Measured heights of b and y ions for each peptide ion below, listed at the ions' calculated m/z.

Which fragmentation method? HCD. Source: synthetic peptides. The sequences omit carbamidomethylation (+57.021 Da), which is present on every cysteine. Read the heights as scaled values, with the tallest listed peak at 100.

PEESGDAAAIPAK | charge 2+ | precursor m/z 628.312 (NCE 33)
[147.113,28] [y1]
[218.150,10] [y2]
[227.103,53] [b2]
[315.203,100] [y3]
[356.145,17] [b3]
[428.287,7] [y4]
[443.177,5] [b4]
[499.324,4] [y5]
[641.398,5] [y7]
[813.446,7] [y9]
[828.337,18] [b9]
[900.479,13] [y10]
[941.421,6] [b10]
[1029.521,14] [y11]
[1158.564,14] [y12]

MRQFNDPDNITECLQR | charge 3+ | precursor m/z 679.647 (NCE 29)
[175.119,14] [y1]
[288.149,5] [b2]
[288.650,2] [y4++]
[303.178,7] [y2]
[396.677,4] [b6++]
[403.695,3] [y6++]
[416.207,3] [b3]
[416.262,6] [y3]
[502.716,3] [b8++]
[559.738,7] [b9++]
[563.276,4] [b4]
[576.292,27] [y4]
[616.280,11] [b10++]
[623.298,7] [y10++]
[677.319,10] [b5]
[705.335,35] [y5]
[792.346,61] [b6]
[806.383,100] [y6]
[811.367,4] [y13++]
[919.467,10] [y7]
[1004.425,18] [b8]
[1033.510,7] [y8]
[1118.468,27] [b9]
[1231.552,5] [b10]
[1245.589,4] [y10]

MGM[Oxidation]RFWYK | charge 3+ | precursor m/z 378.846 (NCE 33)
[147.113,100] [y1]
[189.069,3] [b2]
[310.176,46] [y2]
[400.216,9] [y5++]
[473.734,2] [y6++]
[496.255,6] [y3]
[502.245,18] [y7++]
[643.324,6] [y4]
[799.425,3] [y5]

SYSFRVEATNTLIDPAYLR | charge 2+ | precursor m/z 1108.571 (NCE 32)
[175.119,8] [y1]
[251.103,1] [b2]
[288.203,1] [y2]
[619.356,100] [y5]
[628.799,1] [b11++]
[641.304,2] [b5]
[734.383,2] [y6]
[869.415,3] [b7]
[1155.543,1] [b10]
[1276.690,2] [y11]
[1347.727,3] [y12]
[1369.675,2] [b12]
[1476.769,2] [y13]
[1482.759,2] [b13]
[1575.838,1] [y14]
[1597.786,49] [b14]

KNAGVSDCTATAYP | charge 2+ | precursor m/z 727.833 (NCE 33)
[116.071,100] [y1]
[243.145,7] [b2]
[279.134,60] [y2]
[314.182,7] [b3]
[470.272,24] [b5]
[553.251,11] [b11++]
[557.304,8] [b6]
[672.331,7] [b7]
[832.362,9] [b8]
[933.409,11] [b9]
[1004.447,10] [b10]
[1105.494,6] [b11]
[1176.531,31] [b12]

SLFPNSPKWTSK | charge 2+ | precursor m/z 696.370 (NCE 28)
[147.113,7] [y1]
[201.123,47] [b2]
[234.145,8] [y2]
[335.193,6] [y3]
[348.192,13] [b3]
[474.251,5] [y8++]
[521.272,6] [y4]
[522.777,94] [y9++]
[596.311,60] [y10++]
[646.320,2] [b6]
[746.420,21] [y6]
[833.452,14] [y7]
[947.495,14] [y8]
[1044.547,100] [y9]
[1057.547,2] [b9]
[1158.594,2] [b10]
[1191.616,14] [y10]
[1245.626,1] [b11]

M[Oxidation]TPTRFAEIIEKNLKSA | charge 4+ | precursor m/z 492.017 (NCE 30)
[177.087,36] [y2]
[249.090,14] [b2]
[305.182,10] [y3]
[330.706,6] [y6++]
[395.227,8] [y7++]
[418.266,5] [y4]
[451.769,13] [y8++]
[508.311,10] [y9++]
[532.309,17] [y5]
[540.642,17] [y14+++]
[572.832,7] [y10++]
[572.993,100] [y15+++]
[660.404,14] [y6]
[789.446,20] [y7]
[902.531,8] [y8]

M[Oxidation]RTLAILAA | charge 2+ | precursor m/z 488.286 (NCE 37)
[161.092,28] [y2]
[259.641,1] [b4++]
[274.176,2] [y3]
[295.160,3] [b5++]
[304.144,1] [b2]
[351.702,1] [b6++]
[405.191,1] [b3]
[518.276,5] [b4]
[589.313,60] [b5]
[702.397,100] [b6]
[815.481,20] [b7]
[886.518,1] [b8]

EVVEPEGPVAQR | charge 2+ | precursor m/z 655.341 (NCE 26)
[175.119,1] [y1]
[229.118,31] [b2]
[303.178,2] [y2]
[314.182,1] [y6++]
[328.187,14] [b3]
[374.215,6] [y3]
[378.704,1] [y7++]
[427.230,46] [y8++]
[457.229,12] [b4]
[473.283,1] [y4]
[491.751,4] [y9++]
[541.285,2] [y10++]
[554.282,1] [b5]
[570.336,6] [y5]
[627.357,13] [y6]
[683.325,1] [b6]
[740.346,1] [b7]
[756.400,4] [y7]
[853.453,100] [y8]
[936.467,1] [b9]
[982.495,19] [y9]
[1081.564,10] [y10]
[1135.563,1] [b11]

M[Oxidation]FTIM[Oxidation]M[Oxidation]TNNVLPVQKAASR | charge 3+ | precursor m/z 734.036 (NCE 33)
[175.119,14] [y1]
[262.151,2] [y2]
[295.111,18] [b2]
[333.188,3] [y3]
[396.159,7] [b3]
[404.225,8] [y4]
[428.754,26] [y8++]
[485.296,8] [y9++]
[532.320,7] [y5]
[656.278,2] [b5]
[660.379,11] [y6]
[699.397,3] [y13++]
[759.447,3] [y7]
[846.432,5] [y15++]
[856.500,100] [y8]
[969.584,27] [y9]
[1068.652,3] [y10]
[1132.447,2] [b9]
[1397.786,2] [y13]

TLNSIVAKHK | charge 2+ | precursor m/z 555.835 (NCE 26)
[147.113,41] [y1]
[215.139,57] [b2]
[284.172,25] [y2]
[329.182,24] [b3]
[412.267,8] [y3]
[416.214,17] [b4]
[448.769,56] [y8++]
[483.304,25] [y4]
[505.311,12] [y9++]
[529.298,9] [b5]
[582.372,59] [y5]
[695.456,24] [y6]
[896.531,100] [y8]

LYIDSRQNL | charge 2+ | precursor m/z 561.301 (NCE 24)
[132.102,2] [y1]
[246.145,2] [y2]
[277.155,57] [b2]
[390.239,7] [b3]
[423.227,16] [y7++]
[438.732,1] [b7++]
[495.754,10] [b8++]
[504.759,8] [y8++]
[505.266,7] [b4]
[530.305,3] [y4]
[592.298,1] [b5]
[617.337,16] [y5]
[732.363,52] [y6]
[748.399,2] [b6]
[845.448,100] [y7]
[876.457,5] [b7]
[990.500,3] [b8]
[1008.511,14] [y8]